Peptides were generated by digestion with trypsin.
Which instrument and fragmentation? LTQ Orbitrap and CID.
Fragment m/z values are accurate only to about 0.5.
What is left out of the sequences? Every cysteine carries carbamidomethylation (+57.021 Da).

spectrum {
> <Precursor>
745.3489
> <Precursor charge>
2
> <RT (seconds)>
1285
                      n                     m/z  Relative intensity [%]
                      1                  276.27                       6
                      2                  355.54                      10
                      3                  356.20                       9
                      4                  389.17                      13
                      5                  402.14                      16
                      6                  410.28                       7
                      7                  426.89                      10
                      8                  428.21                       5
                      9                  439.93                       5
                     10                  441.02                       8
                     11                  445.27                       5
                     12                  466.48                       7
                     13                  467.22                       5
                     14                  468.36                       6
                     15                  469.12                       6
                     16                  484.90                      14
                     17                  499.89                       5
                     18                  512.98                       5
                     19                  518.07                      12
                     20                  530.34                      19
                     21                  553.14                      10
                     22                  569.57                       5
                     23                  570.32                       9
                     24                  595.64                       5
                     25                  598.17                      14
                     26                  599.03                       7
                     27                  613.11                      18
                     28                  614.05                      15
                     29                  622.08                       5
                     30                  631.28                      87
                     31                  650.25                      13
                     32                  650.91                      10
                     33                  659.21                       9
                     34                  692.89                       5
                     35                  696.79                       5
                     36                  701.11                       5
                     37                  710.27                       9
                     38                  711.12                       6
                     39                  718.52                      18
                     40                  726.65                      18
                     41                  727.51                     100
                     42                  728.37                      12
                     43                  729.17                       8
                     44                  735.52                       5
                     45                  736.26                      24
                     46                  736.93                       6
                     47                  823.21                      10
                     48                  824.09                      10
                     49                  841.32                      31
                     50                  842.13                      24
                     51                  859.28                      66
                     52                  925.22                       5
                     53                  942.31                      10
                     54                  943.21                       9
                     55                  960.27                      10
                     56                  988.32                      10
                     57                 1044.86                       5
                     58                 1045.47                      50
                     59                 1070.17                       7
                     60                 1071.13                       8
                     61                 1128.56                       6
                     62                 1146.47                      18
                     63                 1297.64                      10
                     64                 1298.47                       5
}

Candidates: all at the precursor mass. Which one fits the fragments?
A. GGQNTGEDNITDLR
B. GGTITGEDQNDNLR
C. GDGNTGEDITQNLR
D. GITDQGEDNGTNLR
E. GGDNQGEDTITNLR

Chosen: C (GDGNTGEDITQNLR). Matched b and y ion counts: 0 for A, 4 for B, 10 for C, 2 for D and 3 for E.

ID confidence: 99%
Ions assigned:
402.14,y3
428.21,b5-17
445.27,b5
530.34,y4
613.11,b7-18
631.28,y5
650.25,y12-18(2+)
659.21,y12(2+)
736.26,precursor-18(2+)
841.32,b9-18
859.28,b9 or y7
942.31,b10-18
960.27,b10
988.32,y8
1045.47,y9
1128.56,y10-18
1146.47,y10